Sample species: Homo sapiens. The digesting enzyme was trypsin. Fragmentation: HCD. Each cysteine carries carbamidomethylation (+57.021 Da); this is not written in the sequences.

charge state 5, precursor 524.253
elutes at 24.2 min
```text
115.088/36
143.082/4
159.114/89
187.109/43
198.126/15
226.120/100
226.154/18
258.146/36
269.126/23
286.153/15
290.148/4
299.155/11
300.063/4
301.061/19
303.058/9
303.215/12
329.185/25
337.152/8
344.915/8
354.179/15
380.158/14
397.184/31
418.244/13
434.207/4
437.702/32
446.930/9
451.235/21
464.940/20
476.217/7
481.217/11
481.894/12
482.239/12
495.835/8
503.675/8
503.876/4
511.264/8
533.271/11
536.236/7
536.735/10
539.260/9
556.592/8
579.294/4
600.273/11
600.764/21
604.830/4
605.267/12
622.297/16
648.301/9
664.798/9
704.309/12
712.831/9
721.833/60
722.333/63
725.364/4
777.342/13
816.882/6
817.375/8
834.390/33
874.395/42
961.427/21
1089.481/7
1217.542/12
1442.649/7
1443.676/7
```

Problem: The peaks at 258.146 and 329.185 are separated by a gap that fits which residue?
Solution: That is a gap of 71.039, so it matches alanine (A) (residue mass 71.037).

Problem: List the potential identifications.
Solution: SVAAPGNQPQPQPQQQSPEDDDRK
Reliability: very strong, 99%
Other contenders: -

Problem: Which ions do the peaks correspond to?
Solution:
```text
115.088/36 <AA-CO internal>
143.082/4 <AA internal>
159.114/89 <a2>
187.109/43 <b2>
198.126/15 <QP-CO internal>
226.120/100 <QP internal>
226.154/18 <n/a>
258.146/36 <b3>
269.126/23 <PGN internal>
286.153/15 <n/a>
290.148/4 <n/a>
299.155/11 <n/a>
300.063/4 <n/a>
301.061/19 <n/a>
303.058/9 <n/a>
303.215/12 <y2>
329.185/25 <b4>
337.152/8 <n/a>
344.915/8 <n/a>
354.179/15 <QPQ internal>
380.158/14 <n/a>
397.184/31 <PGNQ internal>
418.244/13 <y3>
434.207/4 <n/a>
437.702/32 <y7²⁺>
446.930/9 <n/a>
451.235/21 <QPQP internal>
464.940/20 <n/a>
476.217/7 <n/a>
481.217/11 <y8²⁺>
481.894/12 <n/a>
482.239/12 <QPQQ internal>
495.835/8 <n/a>
503.675/8 <n/a>
503.876/4 <n/a>
511.264/8 <n/a>
533.271/11 <y4>
536.236/7 <y9-H2O²⁺>
536.735/10 <y9-NH3²⁺>
539.260/9 <n/a>
556.592/8 <y14³⁺>
579.294/4 <b7-H2O>
600.273/11 <y10-H2O²⁺>
600.764/21 <y10-NH3²⁺>
604.830/4 <n/a>
605.267/12 <n/a>
622.297/16 <PGNQPQ internal>
648.301/9 <y5>
664.798/9 <y11-NH3²⁺>
704.309/12 <n/a>
712.831/9 <y12-H2O²⁺>
721.833/60 <y12²⁺>
722.333/63 <y12²⁺+i>
725.364/4 <b8>
777.342/13 <y6>
816.882/6 <n/a>
817.375/8 <n/a>
834.390/33 <y14²⁺>
874.395/42 <y7>
961.427/21 <y8>
1089.481/7 <y9>
1217.542/12 <y10>
1442.649/7 <y12>
1443.676/7 <n/a>
```

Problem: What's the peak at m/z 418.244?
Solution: m/z 418.244 corresponds to y3, i.e. the last 3 residues (DRK), charge 1+.

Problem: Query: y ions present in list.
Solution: y2, y3, y4, y5, y6, y7, y8, y9, y10, y12 and y14.